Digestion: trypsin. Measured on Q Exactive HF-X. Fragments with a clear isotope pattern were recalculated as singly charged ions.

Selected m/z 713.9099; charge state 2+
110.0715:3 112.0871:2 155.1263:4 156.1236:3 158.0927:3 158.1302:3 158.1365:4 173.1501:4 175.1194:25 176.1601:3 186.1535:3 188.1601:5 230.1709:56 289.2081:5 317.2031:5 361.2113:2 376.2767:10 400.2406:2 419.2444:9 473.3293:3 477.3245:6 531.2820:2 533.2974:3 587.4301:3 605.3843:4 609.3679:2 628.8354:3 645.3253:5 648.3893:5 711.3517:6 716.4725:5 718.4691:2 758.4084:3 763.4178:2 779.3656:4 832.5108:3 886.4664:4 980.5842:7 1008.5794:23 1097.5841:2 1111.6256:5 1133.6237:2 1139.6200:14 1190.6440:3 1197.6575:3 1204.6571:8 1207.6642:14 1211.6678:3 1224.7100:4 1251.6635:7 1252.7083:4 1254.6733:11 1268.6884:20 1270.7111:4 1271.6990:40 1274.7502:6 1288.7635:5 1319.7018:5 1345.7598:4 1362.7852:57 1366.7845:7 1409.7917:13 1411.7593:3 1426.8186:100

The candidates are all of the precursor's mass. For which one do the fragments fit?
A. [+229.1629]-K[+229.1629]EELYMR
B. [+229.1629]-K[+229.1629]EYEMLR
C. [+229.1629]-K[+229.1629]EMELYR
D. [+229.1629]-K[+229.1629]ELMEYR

Which one? B, [+229.1629]-K[+229.1629]EYEMLR. Matched b and y ions per candidate: 5 for A, 8 for B, 5 for C and 5 for D.

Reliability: 0.90
Annotation: {"112.0871": "immonium R-NH3", "158.0927": "y1-NH3", "175.1194": "y1", "230.1709": "cleaved tag", "419.2444": "y3", "587.4301": "b1", "711.3517": "y5", "716.4725": "b2", "980.5842": "a4", "1008.5794": "b4", "1111.6256": "a5", "1139.6200": "b5", "1224.7100": "a6", "1252.7083": "b6", "1426.8186": "prec"}